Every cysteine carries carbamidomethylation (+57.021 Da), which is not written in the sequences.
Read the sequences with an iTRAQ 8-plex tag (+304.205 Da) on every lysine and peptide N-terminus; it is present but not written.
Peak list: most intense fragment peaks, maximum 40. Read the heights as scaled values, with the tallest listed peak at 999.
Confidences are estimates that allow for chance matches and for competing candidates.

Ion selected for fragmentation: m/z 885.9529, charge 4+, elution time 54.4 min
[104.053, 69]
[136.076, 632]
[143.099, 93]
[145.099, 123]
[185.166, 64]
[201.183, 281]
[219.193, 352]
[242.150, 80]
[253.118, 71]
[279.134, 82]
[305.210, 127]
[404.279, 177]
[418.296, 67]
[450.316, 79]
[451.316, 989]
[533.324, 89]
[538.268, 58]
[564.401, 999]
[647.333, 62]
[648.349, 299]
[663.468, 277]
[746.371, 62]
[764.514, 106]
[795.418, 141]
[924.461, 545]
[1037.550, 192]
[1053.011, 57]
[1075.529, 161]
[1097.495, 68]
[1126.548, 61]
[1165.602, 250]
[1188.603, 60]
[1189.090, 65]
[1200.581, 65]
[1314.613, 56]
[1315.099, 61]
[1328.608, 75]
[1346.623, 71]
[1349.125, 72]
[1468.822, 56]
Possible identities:
1) VEDFELQPVDEGTHGFFFGGDSYVIK	almost certain, 99%
Mods: only the fixed ones
Elemental formula: C150[13C]14H238N36[15N]2O49
Monoisotopic mass: 3539.7710 Da
Precursor mass error: +3.2 ppm
Explained intensity: 70%
From protein: Gelsolin (C7M84_011321, A0A3R7MUZ7)
Protein positions: 405-430
Species: Penaeus vannamei
Measured neutral mass: 3539.782 Da
Residues whose order the peaks leave open: P8-F16, F18-D21, S22-Y23
Marked peaks: 564.401 y2 | 451.316 y1 | 136.076 imm(Y) | 924.461 b5 | 648.349 b3 | 663.468 y3 | 1165.602 b7 | 1037.550 b6 | 404.279 b1 | 795.418 b4 | 305.210 cleaved tag | 533.324 b2 | 242.150 internal LQ | 1349.125 b22-H2O 2+ | 1126.548 b17 2+ | 1188.603 y19 2+ | 1053.011 b16 2+ | 1314.613 b21 2+

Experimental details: Sample organism: Penaeus vannamei. Conditions of this sample: material: hepatopancreas; treatment: white spot syndrome virus infection; time: 12 h post infection. Protease for the digest: trypsin. Instrument | Q Exactive HF.